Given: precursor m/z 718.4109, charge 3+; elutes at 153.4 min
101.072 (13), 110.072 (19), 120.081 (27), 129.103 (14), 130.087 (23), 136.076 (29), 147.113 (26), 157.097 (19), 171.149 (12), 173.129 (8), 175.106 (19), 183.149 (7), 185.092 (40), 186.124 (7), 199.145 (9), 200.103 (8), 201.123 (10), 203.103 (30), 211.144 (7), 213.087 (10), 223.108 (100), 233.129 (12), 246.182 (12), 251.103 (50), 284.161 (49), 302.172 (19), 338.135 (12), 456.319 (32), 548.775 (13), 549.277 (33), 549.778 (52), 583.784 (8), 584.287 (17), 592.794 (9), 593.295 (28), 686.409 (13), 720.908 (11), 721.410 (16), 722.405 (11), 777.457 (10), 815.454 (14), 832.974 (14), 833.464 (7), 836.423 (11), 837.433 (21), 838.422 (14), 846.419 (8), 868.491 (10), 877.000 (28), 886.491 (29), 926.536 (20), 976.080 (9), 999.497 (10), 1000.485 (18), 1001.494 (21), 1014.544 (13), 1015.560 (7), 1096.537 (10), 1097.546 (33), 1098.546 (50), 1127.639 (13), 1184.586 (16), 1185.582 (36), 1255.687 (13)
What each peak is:
  101.072 imm Q
  129.103 y1-H2O
  130.087 y1-NH3
  147.113 y1
  175.106 a2
  185.092 b2-H2O
  203.103 b2
  246.182 y2
  284.161 b3-H2O
  302.172 b3
  456.319 y4
  686.409 y6
  720.908 y12^2+
  721.410 y12^2+ 13C
  777.457 y13^2+
  815.454 y7
  832.974 y14-NH3^2+
  877.000 y15^2+
  886.491 y8
  926.536 y16^2+
  1014.544 y9
  1127.639 y10
  1255.687 y11
Possible identities: {"TTVVAQLK(+57.02)QLQAETEPIVK": "90%"}
Modifications: carbamidomethylation on K8
Error: +0.2 ppm
Share of listed intensity explained: 37%
Bonds covered: 14 of 18
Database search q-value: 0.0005

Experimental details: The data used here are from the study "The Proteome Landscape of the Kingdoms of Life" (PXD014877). The sample: organism: Gallus gallus; fraction: high-pH fraction 7. Digested with trypsin. The spectra come from Q Exactive, and fragmentation was by HCD.